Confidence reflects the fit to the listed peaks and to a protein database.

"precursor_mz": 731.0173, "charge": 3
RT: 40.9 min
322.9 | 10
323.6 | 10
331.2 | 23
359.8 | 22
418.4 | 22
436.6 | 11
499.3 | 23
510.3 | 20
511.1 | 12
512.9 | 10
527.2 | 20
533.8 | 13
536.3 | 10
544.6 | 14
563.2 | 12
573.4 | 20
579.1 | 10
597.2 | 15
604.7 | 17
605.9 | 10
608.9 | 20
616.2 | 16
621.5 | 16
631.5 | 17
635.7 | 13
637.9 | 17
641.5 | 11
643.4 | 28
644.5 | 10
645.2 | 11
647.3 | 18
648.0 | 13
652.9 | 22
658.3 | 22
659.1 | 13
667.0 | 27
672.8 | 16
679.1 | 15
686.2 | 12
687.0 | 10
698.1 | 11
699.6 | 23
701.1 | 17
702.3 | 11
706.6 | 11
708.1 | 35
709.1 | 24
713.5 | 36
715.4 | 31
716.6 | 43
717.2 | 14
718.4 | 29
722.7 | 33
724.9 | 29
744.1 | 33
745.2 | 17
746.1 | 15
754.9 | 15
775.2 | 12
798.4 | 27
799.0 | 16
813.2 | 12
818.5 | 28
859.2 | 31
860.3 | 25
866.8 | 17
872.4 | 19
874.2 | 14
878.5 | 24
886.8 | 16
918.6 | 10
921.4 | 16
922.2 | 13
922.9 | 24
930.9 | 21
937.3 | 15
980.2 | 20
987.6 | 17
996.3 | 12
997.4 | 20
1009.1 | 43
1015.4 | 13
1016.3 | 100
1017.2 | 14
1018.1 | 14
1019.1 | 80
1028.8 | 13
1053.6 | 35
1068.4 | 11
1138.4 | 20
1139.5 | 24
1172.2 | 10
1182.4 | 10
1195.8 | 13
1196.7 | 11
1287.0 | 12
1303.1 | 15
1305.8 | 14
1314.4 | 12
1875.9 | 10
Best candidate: (+304.21)-ITQAC(+57.02)MEGHDFHEGVR
Probability correct: 99%
Modified residues: a TMTpro tag on the N-terminus and carbamidomethylation on C5
Theoretical neutral mass: 2190.0271 Da
Explained intensity: 22%
Cleavages seen: 12 of 15
Protein match: 3-hydroxyisobutyryl-CoA hydrolase, mitochondrial (Hibch, Q8QZS1)
Position in protein: 331-346
Taxon: Mus musculus
Order taken from the database: T2-Q3, H12-E13, G14-V15
Ion assignments: [(331.2, "y3"), (418.4, "b1"), (527.2, "y9^2+"), (597.2, "y5"), (647.3, "b3"), (667.0, "b9^2+"), (715.4, "b10-18^2+"), (718.4, "b4"), (744.1, "y6"), (745.2, "y6 iso1"), (859.2, "y7"), (878.5, "b5"), (930.9, "b13^2+"), (996.3, "y8"), (1009.1, "b15^2+"), (1053.6, "y9"), (1138.4, "b7"), (1182.4, "y10")]

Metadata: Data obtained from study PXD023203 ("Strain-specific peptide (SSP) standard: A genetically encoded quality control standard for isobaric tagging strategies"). Source organism: Mus musculus. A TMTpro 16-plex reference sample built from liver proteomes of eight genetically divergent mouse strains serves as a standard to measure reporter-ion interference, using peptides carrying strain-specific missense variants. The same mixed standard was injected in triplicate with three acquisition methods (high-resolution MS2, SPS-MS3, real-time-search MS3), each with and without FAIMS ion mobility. Sample conditions: material: liver; mixed channels: liver from 8 mouse strains (129S1/SvImJ, A/J, C57BL/6J, CAST/EiJ, NOD/ShiLtJ, NZO/HlLtJ, PWK/PhJ, WSB/EiJ). Proteolytic enzyme: trypsin. The instrument was Orbitrap Eclipse, and the fragmentation method was CID. Fragment m/z values are accurate only to about 0.5.